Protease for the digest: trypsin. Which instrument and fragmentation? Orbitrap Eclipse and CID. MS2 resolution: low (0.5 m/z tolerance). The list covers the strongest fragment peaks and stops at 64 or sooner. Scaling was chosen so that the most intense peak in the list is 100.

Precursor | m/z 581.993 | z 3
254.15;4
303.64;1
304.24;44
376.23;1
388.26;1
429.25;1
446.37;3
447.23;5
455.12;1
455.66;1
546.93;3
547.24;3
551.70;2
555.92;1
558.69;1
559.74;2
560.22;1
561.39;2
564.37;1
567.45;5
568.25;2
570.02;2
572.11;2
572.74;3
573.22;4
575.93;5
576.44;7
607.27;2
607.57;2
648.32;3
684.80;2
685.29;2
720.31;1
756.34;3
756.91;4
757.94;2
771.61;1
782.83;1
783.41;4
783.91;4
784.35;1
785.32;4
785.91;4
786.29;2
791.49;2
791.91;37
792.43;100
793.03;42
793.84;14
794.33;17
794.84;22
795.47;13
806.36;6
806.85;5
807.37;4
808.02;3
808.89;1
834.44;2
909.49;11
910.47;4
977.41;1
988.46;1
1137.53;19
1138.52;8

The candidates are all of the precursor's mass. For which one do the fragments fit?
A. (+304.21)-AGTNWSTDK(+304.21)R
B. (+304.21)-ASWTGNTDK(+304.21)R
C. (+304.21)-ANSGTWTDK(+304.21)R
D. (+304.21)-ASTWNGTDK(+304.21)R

(+304.21)-AGTNWSTDK(+304.21)R, candidate A.

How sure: 0.99
What each peak is:
- y5(3+) or y2(2+), 304.24
- y2, 607.27
- b4, 648.32
- y9(2+), 684.80
- b5, 834.44
- b8, 1137.53
- b8+i, 1138.52